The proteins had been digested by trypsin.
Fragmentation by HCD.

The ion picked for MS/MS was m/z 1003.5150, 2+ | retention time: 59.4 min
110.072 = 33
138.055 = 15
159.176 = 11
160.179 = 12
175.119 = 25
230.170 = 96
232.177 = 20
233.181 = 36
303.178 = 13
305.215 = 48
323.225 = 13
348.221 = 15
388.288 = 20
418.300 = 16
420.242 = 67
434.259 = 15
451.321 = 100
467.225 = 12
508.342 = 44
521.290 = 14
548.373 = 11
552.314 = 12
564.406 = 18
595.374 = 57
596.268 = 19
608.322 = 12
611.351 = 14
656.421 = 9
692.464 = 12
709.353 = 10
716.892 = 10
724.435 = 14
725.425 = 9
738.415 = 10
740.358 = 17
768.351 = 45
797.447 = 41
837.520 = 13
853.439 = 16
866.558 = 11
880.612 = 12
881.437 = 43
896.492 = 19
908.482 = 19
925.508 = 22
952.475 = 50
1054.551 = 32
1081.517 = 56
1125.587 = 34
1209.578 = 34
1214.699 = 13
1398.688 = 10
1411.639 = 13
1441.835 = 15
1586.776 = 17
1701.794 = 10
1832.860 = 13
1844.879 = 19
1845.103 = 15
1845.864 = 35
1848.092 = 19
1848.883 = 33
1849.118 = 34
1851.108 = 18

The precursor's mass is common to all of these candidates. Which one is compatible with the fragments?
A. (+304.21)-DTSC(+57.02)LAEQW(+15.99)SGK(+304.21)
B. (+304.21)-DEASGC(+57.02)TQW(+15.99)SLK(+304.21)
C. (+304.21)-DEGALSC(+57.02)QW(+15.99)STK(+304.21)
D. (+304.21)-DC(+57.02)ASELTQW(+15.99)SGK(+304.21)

Choice A ((+304.21)-DTSC(+57.02)LAEQW(+15.99)SGK(+304.21)). A count of matched b and y ions gives 17 for A, 4 for B, 3 for C and 10 for D.

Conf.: strong
Peaks accounted for: 451.321 y1+, 508.342 y2+, 595.374 y3+, 797.447 y4+, 925.508 y5+, 1054.551 y6+, 1125.587 y7+, 1586.776 y11+, 420.242 b1+, 521.290 b2+, 608.322 b3+, 768.351 b4+, 881.437 b5+, 952.475 b6+, 1081.517 b7+, 1209.578 b8+, 1411.639 b9+, 908.482 y5-NH3+, 740.358 a4+, 853.439 a5+, 305.215 tag ion